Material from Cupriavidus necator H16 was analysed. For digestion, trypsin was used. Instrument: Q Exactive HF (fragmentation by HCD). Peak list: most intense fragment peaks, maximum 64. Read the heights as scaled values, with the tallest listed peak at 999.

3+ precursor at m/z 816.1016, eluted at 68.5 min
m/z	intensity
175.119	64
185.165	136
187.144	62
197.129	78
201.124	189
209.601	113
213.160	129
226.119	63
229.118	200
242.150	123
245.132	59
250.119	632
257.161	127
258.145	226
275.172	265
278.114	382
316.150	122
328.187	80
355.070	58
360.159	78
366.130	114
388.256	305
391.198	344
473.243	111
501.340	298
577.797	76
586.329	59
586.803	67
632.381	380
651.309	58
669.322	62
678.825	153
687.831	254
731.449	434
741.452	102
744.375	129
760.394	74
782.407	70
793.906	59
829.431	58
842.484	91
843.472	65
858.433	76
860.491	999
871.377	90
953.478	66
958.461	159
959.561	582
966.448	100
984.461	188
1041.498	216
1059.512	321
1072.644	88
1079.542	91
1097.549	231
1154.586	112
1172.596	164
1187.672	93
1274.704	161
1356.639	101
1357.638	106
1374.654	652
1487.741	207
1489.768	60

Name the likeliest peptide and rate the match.
1) NYIISHTETLSDLVEVMLLQK - 0.99

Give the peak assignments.
y2 275.172, y3 388.256, y4 501.340, y5 632.381, y6 731.449, y7 860.491, y8 959.561, y9 1072.644, y10 1187.672, y11 1274.704, b2 278.114, b3 391.198, b8 958.461, b9 1059.512, b10 1172.596, b10++ 586.803, b12 1374.654, b12++ 687.831, b13 1487.741, b13++ 744.375, b14++ 793.906, b15++ 858.433, y2-H2O 257.161, y2-NH3 258.145, y7-H2O 842.484, y7-NH3 843.472, b9-H2O 1041.498, b10-H2O 1154.586, b10-H2O++ 577.797, b12-H2O 1356.639, b12-NH3 1357.638, b12-H2O++ 678.825, a2 250.119, internal LV-CO 185.165, internal IS 201.124, internal LV 213.160, internal DL 229.118, internal LQ 242.150, internal ML 245.132, internal LSD 316.150, internal DLV 328.187, internal EVM 360.159, internal EVML 473.243

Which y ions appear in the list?
y2, y3, y4, y5, y6, y7, y8, y9, y10 and y11.

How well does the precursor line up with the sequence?
Expected m/z 816.1014; deviation +0.2 ppm.